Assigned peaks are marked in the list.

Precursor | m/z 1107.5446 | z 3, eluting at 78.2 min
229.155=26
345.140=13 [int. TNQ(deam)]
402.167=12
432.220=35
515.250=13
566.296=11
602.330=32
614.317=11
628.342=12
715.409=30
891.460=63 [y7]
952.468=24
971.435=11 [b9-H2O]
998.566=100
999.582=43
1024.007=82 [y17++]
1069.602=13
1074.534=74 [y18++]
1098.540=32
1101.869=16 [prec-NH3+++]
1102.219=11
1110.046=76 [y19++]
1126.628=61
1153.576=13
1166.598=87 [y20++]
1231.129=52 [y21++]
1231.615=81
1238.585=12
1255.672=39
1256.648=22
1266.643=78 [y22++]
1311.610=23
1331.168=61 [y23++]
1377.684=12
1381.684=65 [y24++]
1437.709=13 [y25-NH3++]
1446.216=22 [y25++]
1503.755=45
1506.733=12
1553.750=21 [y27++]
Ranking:
* TLTNQ(deam)TEAELATPEGIYERPVDYLPERDV (60%)
* TLTN(deam)QTEAELATPEGIYERPVDYLPERDV (25%)
Too few site-determining ions to place the modification firmly.
Organism: Homo sapiens

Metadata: This sample is of Homo sapiens origin. Recorded for this sample: material: lung tissue; clinical group: lung adenocarcinoma tumor; method: nanoLC-MS/MS, Q Exactive Plus, data-dependent, label-free. MS2 fragmentation method: HCD.